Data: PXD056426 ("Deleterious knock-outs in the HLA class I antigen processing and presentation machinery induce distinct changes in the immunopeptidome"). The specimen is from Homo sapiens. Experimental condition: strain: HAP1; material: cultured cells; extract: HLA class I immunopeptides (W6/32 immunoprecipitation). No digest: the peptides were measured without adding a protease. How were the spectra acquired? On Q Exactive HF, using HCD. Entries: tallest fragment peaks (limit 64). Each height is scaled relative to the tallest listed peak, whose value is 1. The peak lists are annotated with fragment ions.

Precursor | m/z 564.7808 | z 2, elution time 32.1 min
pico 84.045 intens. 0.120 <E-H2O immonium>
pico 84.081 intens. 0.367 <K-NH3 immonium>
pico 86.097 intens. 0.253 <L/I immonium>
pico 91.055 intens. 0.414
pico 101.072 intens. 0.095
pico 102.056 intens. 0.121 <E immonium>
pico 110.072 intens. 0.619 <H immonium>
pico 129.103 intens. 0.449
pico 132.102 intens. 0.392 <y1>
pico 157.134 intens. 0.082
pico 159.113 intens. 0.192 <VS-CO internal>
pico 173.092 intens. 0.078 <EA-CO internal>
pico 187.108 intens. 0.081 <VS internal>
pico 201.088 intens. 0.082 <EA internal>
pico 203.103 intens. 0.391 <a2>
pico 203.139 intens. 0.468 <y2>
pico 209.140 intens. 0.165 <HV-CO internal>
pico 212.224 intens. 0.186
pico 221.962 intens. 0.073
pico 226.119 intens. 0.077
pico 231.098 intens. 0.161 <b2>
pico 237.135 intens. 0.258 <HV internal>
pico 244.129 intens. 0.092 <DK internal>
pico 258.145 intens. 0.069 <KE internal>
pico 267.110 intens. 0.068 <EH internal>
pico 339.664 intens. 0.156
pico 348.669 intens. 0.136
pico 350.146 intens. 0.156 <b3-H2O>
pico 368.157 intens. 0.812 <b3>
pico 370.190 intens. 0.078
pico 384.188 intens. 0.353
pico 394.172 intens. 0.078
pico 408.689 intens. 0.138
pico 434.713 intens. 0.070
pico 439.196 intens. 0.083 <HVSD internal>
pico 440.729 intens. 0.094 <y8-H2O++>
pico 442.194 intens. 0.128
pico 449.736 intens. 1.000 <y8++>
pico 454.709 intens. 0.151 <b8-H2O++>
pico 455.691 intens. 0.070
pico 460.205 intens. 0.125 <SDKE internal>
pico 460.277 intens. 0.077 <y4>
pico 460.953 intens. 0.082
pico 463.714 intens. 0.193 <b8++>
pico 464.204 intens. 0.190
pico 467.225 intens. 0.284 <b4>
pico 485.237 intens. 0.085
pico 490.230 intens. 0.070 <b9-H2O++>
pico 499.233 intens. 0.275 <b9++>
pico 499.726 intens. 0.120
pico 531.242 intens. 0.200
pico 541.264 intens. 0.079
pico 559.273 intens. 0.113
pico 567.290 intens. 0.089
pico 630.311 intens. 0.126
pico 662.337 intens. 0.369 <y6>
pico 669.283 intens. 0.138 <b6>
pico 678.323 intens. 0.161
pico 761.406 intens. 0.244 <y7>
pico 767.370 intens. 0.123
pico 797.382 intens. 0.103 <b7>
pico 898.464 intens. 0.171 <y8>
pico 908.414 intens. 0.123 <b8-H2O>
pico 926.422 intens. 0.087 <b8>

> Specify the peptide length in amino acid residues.
The peptide is 10 residues long.

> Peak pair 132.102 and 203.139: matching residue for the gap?
The match is alanine (A): gap 71.037, residue mass 71.037.

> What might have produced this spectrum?
TEHVSDKEAL (0.99)

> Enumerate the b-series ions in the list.
b2, b3, b4, b6, b7, b8 and b9.

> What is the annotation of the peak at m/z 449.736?
mz=449.736; ion=y8++; description=the last 8 residues (HVSDKEAL), charge 2+

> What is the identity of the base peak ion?
The m/z 449.736 peak is y8++, meaning the last 8 residues (HVSDKEAL), charge 2+.

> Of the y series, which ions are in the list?
y1, y2, y4, y6, y7 and y8.